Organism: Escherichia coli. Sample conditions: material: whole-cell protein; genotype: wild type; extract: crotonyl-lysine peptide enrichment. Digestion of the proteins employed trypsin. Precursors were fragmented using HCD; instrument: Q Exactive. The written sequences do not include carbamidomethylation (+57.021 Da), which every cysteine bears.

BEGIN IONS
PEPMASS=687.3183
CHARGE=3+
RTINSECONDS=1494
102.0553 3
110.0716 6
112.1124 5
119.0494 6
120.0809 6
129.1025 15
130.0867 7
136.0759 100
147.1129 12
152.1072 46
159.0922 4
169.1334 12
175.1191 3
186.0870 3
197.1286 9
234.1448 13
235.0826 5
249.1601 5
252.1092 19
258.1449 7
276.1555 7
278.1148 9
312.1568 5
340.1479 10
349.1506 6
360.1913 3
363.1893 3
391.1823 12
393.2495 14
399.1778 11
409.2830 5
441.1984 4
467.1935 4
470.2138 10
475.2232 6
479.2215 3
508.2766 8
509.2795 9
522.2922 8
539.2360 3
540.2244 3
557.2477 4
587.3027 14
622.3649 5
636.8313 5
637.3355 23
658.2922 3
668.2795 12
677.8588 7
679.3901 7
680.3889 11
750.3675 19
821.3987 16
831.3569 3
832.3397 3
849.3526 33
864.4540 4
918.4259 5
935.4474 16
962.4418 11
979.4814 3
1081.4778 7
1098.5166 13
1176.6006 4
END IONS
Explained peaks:
147.1129 y1 +K
276.1555 y2 +E
391.1823 y3 +D
587.3027 y4 +K(cr)
750.3675 y5 +Y
821.3987 y6 +A
935.4474 y7 +N
1098.5166 y8 +Y
252.1092 b2 +NH
399.1778 b3 +F
470.2138 b4 +A
557.2477 b5 +S
849.3526 b7 +EY
962.4418 b8 +I
129.1025 y1-H2O
130.0867 y1-NH3
258.1449 y2-H2O
918.4259 y7-NH3
1081.4778 y8-NH3
235.0826 b2-NH3
539.2360 b5-H2O
540.2244 b5-NH3
668.2795 b6-H2O
186.0870 internal NA
278.1148 internal YN
312.1568 internal K(cr)D
349.1506 internal YNA
360.1913 internal YK(cr)
441.1984 internal K(cr)DE
102.0553 imm(E)
110.0716 imm(H)
120.0809 imm(F)
136.0759 imm(Y)
Peptide matches:
#1 NHFASEYIYNAYK(cr)DEK | secure
Modified residues: crotonylation on K13
Elemental formula: C95H130N22O30
Calculated mass: 2058.9323 Da
Error: +0.4 ppm
Explained intensity: 62%
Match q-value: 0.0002
Species: Escherichia coli
Neutral mass: 2058.933 Da
Order not fixed by the main ion series: N1-H2, E6-Y7